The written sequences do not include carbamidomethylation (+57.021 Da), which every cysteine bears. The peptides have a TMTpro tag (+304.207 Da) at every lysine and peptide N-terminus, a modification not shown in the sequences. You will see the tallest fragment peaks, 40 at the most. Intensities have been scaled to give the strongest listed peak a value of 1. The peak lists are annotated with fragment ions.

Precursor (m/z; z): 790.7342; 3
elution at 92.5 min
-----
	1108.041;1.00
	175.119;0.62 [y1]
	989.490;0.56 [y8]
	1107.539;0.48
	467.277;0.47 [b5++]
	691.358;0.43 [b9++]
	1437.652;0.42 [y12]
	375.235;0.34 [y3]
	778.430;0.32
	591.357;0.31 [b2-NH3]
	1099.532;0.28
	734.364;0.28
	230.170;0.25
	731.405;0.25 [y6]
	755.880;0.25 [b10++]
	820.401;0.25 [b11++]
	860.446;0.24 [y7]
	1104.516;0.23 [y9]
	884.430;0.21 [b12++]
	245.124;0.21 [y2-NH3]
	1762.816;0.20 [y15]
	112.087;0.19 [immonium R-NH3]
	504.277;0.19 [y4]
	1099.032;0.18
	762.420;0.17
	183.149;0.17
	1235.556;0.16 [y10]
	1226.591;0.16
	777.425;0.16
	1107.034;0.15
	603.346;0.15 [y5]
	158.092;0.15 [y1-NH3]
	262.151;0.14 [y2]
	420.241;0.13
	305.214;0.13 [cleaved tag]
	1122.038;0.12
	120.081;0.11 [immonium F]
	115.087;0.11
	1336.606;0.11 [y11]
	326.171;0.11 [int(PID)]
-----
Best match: FRPIDTTMDEEQVELSR - high
Modified residues: only the fixed ones
Monoisotopic mass: 2369.1858 Da
Mass error: -2.1 ppm
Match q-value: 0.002
Organism: Homo sapiens
Order taken from the database: F1-R2, P3-D5

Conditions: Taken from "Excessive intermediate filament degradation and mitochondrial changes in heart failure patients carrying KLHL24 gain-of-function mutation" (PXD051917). Taxonomy: Homo sapiens. Digestion protease: trypsin. Acquisition details: instrument Orbitrap Exploris 480, fragmentation HCD.